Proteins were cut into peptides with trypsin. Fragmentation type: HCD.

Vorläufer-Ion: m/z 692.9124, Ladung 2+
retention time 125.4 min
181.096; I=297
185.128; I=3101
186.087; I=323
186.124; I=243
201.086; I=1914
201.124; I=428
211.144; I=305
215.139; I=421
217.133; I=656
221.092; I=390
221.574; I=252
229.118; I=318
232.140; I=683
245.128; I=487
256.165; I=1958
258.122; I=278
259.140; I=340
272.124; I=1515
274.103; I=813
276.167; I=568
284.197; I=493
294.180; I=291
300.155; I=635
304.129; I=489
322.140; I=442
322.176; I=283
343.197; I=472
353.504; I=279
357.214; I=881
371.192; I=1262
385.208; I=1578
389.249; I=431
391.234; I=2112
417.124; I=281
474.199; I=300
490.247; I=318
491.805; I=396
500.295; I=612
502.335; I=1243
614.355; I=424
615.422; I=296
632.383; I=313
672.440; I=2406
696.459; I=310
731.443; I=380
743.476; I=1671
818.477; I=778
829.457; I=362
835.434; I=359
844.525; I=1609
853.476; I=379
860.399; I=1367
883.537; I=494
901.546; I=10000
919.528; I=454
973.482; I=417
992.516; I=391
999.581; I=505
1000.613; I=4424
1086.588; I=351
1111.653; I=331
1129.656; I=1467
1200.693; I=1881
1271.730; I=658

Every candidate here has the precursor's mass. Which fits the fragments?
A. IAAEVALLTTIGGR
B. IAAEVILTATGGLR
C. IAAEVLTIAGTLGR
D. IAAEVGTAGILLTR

IAAEVGTAGILLTR, listed as D. b and y ion matches: 9 for A, 8 for B, 9 for C and 15 for D.

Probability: 0.99
Peak assignments:
276.167	y2
389.249	y3
502.335	y4
615.422	y5
672.440	y6
743.476	y7
844.525	y8
901.546	y9
1000.613	y10
1129.656	y11
1200.693	y12
1271.730	y13
185.128	b2
256.165	b3
385.208	b4
259.140	y2-NH3
883.537	y9-H2O
491.805	y10-H2O^2+
1111.653	y11-H2O
357.214	a4
201.086	internal-AE
201.124	internal-EV-CO
215.139	internal-LT
229.118	internal-EV
272.124	internal-AAE
284.197	internal-GIL
300.155	internal-AEV
343.197	internal-TAGI
371.192	internal-AAEV
Likely also present: KTITGEDDLNATSVQLPFK (3+, m/z 693.03): y2 294.180, y3 391.234, y6 731.443, y7 818.477, b8 860.399, y8 919.528, b9 973.482